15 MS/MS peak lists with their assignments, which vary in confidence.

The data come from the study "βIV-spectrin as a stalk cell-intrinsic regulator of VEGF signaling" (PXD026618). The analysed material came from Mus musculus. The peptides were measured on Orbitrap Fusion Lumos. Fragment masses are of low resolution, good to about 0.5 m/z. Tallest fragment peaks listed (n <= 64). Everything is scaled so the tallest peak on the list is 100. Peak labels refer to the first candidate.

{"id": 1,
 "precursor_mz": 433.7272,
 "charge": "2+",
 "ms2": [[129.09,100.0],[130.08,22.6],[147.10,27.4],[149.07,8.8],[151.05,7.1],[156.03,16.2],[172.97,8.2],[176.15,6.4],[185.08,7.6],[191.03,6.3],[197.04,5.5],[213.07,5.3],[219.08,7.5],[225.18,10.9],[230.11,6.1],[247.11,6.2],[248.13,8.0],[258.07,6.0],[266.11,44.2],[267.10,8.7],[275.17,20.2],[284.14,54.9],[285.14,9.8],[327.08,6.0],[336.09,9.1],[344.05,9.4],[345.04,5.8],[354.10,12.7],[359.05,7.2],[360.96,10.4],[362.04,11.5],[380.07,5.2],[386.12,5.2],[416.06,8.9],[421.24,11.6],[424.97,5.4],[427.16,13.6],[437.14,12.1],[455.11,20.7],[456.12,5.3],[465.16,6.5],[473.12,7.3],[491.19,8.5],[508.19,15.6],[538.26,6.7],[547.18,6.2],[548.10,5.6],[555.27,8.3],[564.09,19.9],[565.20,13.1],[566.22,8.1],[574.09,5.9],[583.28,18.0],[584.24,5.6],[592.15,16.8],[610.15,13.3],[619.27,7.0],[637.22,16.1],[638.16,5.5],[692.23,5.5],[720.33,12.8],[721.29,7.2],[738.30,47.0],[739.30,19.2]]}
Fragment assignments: 129.09 [y1-H2O] | 738.30 [y7] | 266.11 [b3-NH3] | 147.10 [y1] | 275.17 [y2] | 739.30 [y7 13C] | 583.28 [y6-H3PO4] | 592.15 [b6] | 720.33 [b7] | 354.10 [b4] | 437.14 [b5-H3PO4] | 336.09 [b4-H2O] | 219.08 [b5-H3PO4 2+] | 258.07 [y2-NH3]
First choice: KGPAT(+79.97)GKK - leaning, 65%; or QQPTHQK - doubtful, 15%; or KKPAS(+79.97)QK - doubtful, 10%; or KTESHHK - doubtful, 5%
Precursor neutral mass: 865.440 Da

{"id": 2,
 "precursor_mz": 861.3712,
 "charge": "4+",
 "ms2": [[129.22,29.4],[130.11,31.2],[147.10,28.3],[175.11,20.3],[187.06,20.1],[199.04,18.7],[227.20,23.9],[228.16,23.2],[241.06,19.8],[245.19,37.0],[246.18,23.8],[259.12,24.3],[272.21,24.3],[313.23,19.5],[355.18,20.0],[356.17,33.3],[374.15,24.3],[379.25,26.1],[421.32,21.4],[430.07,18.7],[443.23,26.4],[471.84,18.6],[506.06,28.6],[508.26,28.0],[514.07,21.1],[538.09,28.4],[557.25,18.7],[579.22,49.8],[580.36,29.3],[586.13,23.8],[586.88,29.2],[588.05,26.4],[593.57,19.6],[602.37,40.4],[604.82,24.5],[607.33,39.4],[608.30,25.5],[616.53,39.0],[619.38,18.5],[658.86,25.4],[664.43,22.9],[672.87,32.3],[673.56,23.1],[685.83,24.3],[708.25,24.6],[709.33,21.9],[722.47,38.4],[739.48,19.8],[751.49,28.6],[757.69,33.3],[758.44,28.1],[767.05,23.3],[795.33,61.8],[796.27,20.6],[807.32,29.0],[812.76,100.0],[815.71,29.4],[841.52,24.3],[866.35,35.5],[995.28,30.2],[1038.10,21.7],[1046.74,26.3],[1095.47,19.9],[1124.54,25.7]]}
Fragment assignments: 795.33 [y7] | 579.22 [y5] | 607.33 [b6-H2O] | 722.47 [b7] | 866.35 [y8] | 995.28 [y9] | 815.71 [b15 2+] | 751.49 [b14 2+] | 508.26 [y4] | 379.25 [y3] | 1124.54 [y10] | 708.25 [y6] | 767.05 [b15-H3PO4 2+] | 1038.10 [b19 2+] | 796.27 [y7 13C] | 175.11 [y1] | 1095.47 [b20 2+] | 313.23 [b2 or b6 2+]
First choice: RRPGASPTGET(+79.97)PTIEEGEEDEEEASEAEGFR - tentative, 50%; or RRPGAS(+79.97)PTGETPTIEEGEEDEEEASEAEGFR - doubtful, 30%; or RRPGASPTGETPT(+79.97)IEEGEEDEEEASEAEGFR - doubtful, 5%; or RRPGASPT(+79.97)GETPTIEEGEEDEEEASEAEGFR - doubtful, 5%
Too few site-determining ions to place the modification firmly.
Source protein: Anion exchange protein 2 (Slc4a2, P13808) | Precursor neutral mass: 3441.456 Da

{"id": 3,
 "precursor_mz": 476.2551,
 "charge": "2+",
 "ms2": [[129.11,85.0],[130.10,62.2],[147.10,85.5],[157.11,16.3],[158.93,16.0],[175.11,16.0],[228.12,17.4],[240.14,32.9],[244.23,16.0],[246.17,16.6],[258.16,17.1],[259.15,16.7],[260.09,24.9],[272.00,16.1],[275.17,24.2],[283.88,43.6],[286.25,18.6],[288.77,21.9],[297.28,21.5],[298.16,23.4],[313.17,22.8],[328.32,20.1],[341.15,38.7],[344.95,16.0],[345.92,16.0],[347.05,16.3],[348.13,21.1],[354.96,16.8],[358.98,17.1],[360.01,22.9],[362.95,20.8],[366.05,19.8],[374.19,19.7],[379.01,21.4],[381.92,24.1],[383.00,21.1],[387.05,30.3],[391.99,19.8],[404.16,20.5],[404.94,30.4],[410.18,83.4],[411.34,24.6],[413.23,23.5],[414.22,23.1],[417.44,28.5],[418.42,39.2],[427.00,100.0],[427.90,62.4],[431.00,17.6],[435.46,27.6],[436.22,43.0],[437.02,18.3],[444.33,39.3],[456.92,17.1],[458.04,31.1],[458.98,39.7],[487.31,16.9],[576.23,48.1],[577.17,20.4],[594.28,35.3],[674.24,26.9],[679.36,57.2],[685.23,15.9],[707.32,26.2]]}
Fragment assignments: 427.00 [prec-H3PO4 2+] | 147.10 [y1] | 129.11 [a1 or y1-H2O] | 410.18 [b4-H3PO4] | 444.33 [y4] | 341.15 [b3] | 594.28 [b6-H3PO4] | 674.24 [b6-H2O] | 707.32 [b7-H3PO4 or y6-NH3] | 260.09 [y2] | 411.34 [b4-H3PO4 13C] | 313.17 [a3] | 228.12 [b2] | 347.05 [y3]
First choice: RAIS(+79.97)PSIK - fairly confident, 95%; or RAISPS(+79.97)IK - doubtful, 5%
Too few site-determining ions to place the modification firmly.
Theoretical neutral mass: 950.4950 Da | Precursor mass error: +0.6 ppm | Source protein: Integrator complex subunit 1 (Ints1, Q6P4S8) | Precursor neutral mass: 950.496 Da

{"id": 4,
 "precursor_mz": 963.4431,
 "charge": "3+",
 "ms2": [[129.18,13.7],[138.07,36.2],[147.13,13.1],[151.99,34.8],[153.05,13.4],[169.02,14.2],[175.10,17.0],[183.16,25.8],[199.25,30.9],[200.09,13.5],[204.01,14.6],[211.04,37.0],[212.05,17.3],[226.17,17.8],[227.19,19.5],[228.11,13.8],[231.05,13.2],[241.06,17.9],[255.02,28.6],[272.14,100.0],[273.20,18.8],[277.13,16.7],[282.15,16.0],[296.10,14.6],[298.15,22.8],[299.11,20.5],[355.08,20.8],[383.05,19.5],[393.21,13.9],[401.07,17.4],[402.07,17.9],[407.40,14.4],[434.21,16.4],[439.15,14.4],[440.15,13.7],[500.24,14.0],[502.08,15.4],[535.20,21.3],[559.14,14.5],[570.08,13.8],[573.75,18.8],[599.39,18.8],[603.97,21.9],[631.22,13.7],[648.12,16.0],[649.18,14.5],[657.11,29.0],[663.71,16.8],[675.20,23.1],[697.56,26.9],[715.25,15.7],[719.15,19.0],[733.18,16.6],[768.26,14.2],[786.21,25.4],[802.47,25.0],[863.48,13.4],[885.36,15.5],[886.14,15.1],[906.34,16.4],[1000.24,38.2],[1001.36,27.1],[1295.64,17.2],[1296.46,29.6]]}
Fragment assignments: none
First choice: not identified
Precursor neutral mass: 2887.307 Da

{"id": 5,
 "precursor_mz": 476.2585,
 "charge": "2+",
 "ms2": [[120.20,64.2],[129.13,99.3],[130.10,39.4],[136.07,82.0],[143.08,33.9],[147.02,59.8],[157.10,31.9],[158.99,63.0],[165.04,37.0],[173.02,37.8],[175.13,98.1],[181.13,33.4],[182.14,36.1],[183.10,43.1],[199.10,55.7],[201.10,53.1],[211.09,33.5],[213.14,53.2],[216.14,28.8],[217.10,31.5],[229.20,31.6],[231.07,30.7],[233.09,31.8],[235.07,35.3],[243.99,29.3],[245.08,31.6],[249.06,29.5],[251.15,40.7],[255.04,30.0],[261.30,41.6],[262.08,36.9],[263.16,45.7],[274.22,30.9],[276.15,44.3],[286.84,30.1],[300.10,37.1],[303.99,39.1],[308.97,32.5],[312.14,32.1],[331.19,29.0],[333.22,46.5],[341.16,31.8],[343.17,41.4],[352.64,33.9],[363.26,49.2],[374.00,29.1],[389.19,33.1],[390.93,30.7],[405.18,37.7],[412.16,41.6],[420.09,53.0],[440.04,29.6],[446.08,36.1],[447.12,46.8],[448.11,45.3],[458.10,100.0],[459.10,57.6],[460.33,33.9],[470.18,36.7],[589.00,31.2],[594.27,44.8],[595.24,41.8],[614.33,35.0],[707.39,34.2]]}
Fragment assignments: none
First choice: unidentified
Precursor neutral mass: 950.502 Da

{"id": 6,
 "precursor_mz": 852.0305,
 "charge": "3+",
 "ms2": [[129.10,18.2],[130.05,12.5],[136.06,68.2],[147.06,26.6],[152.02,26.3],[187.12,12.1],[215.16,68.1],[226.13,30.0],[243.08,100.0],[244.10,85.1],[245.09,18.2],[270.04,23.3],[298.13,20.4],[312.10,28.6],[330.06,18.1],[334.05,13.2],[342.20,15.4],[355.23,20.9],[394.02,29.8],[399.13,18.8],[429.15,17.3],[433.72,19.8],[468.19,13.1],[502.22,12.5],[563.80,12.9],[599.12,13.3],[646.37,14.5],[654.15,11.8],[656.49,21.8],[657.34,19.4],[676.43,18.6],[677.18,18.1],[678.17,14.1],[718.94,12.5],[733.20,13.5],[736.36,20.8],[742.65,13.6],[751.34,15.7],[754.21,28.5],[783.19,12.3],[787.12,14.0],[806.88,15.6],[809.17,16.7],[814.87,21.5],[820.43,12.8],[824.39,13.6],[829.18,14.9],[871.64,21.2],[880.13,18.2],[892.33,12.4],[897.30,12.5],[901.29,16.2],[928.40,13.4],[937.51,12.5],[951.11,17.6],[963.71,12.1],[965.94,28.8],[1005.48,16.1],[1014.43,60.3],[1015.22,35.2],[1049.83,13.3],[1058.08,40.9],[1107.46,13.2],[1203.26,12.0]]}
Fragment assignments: none
First choice: unknown
Precursor neutral mass: 2553.070 Da

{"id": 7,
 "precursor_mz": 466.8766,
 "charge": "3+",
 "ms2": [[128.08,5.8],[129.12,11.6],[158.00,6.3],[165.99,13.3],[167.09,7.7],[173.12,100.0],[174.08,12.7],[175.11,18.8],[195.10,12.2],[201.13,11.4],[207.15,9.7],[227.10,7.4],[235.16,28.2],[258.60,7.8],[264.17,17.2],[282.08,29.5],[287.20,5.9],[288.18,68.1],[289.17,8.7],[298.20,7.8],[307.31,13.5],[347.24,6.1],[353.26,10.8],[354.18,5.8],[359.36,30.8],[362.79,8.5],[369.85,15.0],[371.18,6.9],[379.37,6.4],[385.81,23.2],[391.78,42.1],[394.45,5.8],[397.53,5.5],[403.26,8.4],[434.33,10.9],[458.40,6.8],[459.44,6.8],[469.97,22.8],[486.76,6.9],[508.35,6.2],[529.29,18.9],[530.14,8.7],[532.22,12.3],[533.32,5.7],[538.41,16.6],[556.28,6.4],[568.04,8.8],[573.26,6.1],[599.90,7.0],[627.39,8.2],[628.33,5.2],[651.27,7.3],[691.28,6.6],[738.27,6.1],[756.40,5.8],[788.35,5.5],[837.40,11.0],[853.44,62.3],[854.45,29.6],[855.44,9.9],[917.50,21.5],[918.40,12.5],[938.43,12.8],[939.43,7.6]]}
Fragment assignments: 288.18 [y2] | 391.78 [y9 3+ or y10-H3PO4 3+] | 359.36 [y9-H3PO4 3+] | 282.08 [b6 2+] | 469.97 [y8-H3PO4 2+] | 175.11 [y1] | 538.41 [y9-H3PO4 2+] | 369.85 [y6-H3PO4 2+] | 938.43 [y8-H3PO4] | 532.22 [y4] | 129.12 [b2] | 837.40 [y7-H3PO4] | 403.26 [y3] | 939.43 [y8-H3PO4 13C] | 651.27 [y5-H2O] | 556.28 [b10 2+] | 158.00 [y1-NH3] | 738.27 [y6-H3PO4] | 533.32 [y4 13C]
First choice: GAPHTVS(+79.97)HEDIR - tentative, 55%; or GAPHT(+79.97)VSHEDIR - tentative, 45%
Too few site-determining ions to place the modification firmly.
Precursor neutral mass: 1397.608 Da

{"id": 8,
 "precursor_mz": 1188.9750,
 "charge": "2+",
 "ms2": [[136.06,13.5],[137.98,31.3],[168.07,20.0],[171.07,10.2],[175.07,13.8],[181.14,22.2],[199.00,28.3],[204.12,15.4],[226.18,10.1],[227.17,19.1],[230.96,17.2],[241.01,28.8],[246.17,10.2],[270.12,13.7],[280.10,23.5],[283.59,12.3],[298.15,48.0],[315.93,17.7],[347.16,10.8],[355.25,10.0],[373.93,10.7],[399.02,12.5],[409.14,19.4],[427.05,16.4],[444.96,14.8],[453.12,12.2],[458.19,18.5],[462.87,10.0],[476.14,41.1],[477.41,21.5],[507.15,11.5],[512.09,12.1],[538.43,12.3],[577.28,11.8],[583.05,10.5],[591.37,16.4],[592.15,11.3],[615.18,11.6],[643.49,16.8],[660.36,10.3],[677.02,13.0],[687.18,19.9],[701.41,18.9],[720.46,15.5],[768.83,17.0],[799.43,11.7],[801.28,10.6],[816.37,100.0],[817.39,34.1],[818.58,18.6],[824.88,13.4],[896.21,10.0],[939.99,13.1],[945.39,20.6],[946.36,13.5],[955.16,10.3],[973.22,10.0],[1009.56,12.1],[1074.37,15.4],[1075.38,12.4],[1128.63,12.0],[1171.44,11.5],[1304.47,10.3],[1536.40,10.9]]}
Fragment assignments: none
First choice: not identified
Precursor neutral mass: 2375.935 Da

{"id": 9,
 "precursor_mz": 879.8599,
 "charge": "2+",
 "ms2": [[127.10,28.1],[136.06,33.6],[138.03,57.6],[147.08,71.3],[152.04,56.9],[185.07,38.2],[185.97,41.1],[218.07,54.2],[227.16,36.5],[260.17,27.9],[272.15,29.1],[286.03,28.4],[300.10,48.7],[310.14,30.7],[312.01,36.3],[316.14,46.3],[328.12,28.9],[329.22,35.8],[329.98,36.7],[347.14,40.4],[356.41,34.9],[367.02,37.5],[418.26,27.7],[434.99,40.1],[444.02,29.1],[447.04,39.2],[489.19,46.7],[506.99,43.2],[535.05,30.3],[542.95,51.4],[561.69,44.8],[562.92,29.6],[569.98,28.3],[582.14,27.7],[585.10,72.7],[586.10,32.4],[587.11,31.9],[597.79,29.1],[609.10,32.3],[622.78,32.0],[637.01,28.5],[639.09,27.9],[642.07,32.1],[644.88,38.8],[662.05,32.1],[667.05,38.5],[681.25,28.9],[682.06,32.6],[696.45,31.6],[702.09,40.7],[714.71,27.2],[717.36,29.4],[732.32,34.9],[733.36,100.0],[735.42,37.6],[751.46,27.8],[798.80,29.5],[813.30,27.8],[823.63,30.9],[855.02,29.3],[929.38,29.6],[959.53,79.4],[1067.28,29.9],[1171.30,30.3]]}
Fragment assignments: 733.36 [y7] | 959.53 [y9] | 147.08 [y1] | 218.07 [y2] | 489.19 [y5] | 347.14 [y3] | 328.12 [b3-H2O] | 418.26 [y4]
First choice: ETDGSET(+79.97)PEPFAAEAK - tentative, 40%; or ET(+79.97)DGSETPEPFAAEAK - doubtful, 30%; or ETDGS(+79.97)ETPEPFAAEAK - doubtful, 25%
Too few site-determining ions to place the modification firmly.
Source protein: Staphylococcal nuclease domain-containing protein 1 (Snd1, Q78PY7) | Precursor neutral mass: 1757.705 Da

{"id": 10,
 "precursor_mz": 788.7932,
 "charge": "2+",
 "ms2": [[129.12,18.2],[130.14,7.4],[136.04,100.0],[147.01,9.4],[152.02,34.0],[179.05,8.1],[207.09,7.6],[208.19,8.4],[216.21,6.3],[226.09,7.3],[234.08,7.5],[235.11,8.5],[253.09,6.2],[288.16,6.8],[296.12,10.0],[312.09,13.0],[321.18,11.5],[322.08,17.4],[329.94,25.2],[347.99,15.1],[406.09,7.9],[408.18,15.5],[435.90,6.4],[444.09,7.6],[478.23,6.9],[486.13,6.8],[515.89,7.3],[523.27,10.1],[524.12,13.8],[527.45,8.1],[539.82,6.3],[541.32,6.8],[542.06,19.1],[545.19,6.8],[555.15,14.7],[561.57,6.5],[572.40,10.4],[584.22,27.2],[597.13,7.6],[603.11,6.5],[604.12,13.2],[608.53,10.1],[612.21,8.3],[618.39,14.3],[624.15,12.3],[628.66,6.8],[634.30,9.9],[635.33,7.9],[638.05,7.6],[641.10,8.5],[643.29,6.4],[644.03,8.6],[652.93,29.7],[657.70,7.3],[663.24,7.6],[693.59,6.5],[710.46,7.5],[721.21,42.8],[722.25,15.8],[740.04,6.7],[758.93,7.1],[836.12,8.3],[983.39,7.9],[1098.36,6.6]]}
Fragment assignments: 721.21 [y7] | 652.93 [y12-H3PO4 2+] | 129.12 [y1-H2O] | 722.25 [y7 13C] | 408.18 [y4] | 618.39 [y11 2+] | 624.15 [y6] | 321.18 [y3] | 523.27 [y5] | 147.01 [y1 or a2] | 836.12 [y8] | 983.39 [y9] | 234.08 [y2] | 1098.36 [y10] | 643.29 [b6-H3PO4] | 216.21 [y2-H2O]
First choice: SSS(+79.97)HDFDPTDSSSK - tentative, 45%; or S(+79.97)SSHDFDPTDSSSK - doubtful, 35%; or SS(+79.97)SHDFDPTDSSSK - doubtful, 15%
Too few site-determining ions to place the modification firmly.
Source protein: Rho guanine nucleotide exchange factor 12 (Arhgef12, Q8R4H2) | Precursor neutral mass: 1575.572 Da

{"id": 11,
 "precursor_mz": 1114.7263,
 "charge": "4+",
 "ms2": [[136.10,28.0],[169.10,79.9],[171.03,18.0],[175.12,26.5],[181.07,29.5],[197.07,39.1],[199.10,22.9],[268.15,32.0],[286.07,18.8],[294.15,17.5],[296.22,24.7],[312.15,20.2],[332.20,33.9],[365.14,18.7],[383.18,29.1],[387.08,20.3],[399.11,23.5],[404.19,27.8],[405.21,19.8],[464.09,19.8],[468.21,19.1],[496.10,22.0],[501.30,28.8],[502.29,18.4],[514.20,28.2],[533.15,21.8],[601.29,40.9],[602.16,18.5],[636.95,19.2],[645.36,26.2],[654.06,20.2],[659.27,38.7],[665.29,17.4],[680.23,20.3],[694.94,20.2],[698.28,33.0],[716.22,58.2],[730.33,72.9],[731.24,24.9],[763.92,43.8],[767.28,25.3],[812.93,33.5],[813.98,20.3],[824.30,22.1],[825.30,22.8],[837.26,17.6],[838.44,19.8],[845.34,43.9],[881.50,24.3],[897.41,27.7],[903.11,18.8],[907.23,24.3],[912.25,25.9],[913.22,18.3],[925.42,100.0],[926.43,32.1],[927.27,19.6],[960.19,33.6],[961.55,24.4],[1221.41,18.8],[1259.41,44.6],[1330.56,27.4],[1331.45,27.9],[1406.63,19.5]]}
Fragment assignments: none
First choice: no confident match
Precursor neutral mass: 4454.876 Da

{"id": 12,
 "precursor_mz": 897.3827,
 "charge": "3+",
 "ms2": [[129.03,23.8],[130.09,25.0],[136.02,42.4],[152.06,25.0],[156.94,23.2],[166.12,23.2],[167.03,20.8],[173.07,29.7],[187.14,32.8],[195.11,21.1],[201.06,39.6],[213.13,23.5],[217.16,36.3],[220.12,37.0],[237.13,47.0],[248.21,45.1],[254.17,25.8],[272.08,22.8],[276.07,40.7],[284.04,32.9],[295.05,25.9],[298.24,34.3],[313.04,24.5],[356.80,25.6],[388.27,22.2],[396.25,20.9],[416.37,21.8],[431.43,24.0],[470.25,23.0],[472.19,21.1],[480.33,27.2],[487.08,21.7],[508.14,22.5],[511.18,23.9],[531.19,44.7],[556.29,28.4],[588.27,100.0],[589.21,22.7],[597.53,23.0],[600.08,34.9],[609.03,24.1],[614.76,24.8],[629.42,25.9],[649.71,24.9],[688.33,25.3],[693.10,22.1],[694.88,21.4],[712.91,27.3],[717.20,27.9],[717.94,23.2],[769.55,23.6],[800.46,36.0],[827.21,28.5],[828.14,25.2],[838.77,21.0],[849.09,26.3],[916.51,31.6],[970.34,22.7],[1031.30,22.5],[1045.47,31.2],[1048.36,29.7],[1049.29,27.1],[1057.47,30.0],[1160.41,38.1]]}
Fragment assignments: none
First choice: no peptide assigned
Precursor neutral mass: 2689.126 Da

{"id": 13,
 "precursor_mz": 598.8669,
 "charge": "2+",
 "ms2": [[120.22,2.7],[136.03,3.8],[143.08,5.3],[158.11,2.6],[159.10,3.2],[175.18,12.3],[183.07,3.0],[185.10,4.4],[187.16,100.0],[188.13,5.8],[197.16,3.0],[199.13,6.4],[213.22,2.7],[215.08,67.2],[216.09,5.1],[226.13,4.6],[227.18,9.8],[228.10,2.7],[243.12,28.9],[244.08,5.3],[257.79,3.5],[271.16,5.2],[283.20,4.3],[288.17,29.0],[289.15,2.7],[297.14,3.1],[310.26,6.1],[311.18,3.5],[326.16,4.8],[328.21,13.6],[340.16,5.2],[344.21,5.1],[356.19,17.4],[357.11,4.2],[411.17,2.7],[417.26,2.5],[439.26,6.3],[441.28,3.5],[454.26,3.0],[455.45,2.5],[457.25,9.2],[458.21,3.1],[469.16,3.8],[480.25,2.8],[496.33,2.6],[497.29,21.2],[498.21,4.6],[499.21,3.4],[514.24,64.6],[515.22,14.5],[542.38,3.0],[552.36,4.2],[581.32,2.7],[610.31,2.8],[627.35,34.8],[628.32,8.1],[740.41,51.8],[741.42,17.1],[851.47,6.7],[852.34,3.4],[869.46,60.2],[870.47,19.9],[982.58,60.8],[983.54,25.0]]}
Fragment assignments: 514.24 [y4] | 288.17 [y2] | 983.54 [y7] | 497.29 [y4-NH3] | 870.47 [y6] | 515.22 [y4 13C] | 175.18 [y1] | 439.26 [b4] | 271.16 [y2-NH3] | 326.16 [b3] | 498.21 [y4-NH3 13C] | 185.10 [a2] | 257.79 [y4 2+] | 213.22 [b2] | 158.11 [y1-NH3] | 496.33 [y4-H2O]
First choice: VLLLY(+79.97)ILLR isolated at M+1 - fairly confident, 90%; or TLLELIPELR - doubtful, 5%
Different peptides fit this precursor.
Theoretical neutral mass: 1194.7141 Da | Source protein: Syntaxin-binding protein 2 (Stxbp2, Q64324) | Precursor neutral mass: 1195.719 Da (M+1 peak)

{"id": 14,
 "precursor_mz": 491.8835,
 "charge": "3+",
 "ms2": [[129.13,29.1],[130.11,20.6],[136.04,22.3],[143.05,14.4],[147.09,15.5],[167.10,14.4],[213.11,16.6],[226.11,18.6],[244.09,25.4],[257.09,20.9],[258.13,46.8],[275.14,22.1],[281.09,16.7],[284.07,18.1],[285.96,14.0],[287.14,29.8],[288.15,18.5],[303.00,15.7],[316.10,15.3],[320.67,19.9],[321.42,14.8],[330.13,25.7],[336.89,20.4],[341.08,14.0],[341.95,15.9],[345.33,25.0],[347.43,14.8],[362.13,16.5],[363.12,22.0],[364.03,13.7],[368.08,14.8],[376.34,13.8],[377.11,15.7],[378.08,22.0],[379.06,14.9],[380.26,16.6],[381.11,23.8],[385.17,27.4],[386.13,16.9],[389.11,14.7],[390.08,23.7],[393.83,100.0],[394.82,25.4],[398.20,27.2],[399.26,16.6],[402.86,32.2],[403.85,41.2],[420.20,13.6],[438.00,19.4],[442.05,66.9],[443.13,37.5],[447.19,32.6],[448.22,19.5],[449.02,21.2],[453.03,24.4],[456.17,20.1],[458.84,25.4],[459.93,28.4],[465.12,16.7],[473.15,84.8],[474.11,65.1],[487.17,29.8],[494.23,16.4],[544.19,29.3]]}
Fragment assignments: 258.13 [y2-NH3] | 487.17 [y4] | 544.19 [y5] | 244.09 [b2 or y4 2+] | 381.11 [b3] | 390.08 [y3] | 275.14 [y2] | 363.12 [b3-H2O] | 257.09 [y2-H2O] | 494.23 [b4 or b9 2+] | 147.09 [y1]
First choice: ENHLTAS(+79.97)PGPDQK - leaning, 75%; or ENHLT(+79.97)ASPGPDQK - doubtful, 20%
Too few site-determining ions to place the modification firmly.
Source protein: Cordon-bleu protein-like 1 (Cobll1, Q3UMF0) | Precursor neutral mass: 1472.629 Da

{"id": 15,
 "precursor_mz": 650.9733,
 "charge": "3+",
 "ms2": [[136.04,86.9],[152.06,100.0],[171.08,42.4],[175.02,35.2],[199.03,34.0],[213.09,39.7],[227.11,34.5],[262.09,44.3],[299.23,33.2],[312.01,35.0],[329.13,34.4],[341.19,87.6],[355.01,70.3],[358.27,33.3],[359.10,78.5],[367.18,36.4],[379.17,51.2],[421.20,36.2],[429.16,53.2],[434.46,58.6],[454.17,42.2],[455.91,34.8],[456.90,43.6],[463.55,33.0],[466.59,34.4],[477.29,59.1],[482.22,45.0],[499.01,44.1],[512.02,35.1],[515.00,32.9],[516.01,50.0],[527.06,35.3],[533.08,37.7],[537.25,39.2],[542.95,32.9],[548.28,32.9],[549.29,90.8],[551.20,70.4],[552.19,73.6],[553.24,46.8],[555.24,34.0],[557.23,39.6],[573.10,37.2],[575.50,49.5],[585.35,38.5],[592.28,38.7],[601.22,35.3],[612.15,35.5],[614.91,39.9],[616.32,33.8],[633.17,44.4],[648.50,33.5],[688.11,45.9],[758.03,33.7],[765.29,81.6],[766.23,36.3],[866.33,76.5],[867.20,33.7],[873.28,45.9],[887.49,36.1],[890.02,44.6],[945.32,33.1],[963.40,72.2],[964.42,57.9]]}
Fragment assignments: 549.29 [y5] | 765.29 [y7] | 866.33 [y8] | 552.19 [b5] | 963.40 [y9] | 551.20 [b6-H3PO4] | 482.22 [y9 2+] | 262.09 [y2] | 454.17 [b5-H3PO4] | 766.23 [y7 13C] | 175.02 [y1] | 867.20 [y8 13C]
First choice: LPSSS(+79.97)PPLEPTDTSVTSR - tentative, 60%; or LPS(+79.97)SSPPLEPTDTSVTSR - doubtful, 20%; or LPSS(+79.97)SPPLEPTDTSVTSR - doubtful, 20%
Too few site-determining ions to place the modification firmly.
Source protein: Proliferation marker protein Ki-67 (Mki67, E9PVX6) | Precursor neutral mass: 1949.898 Da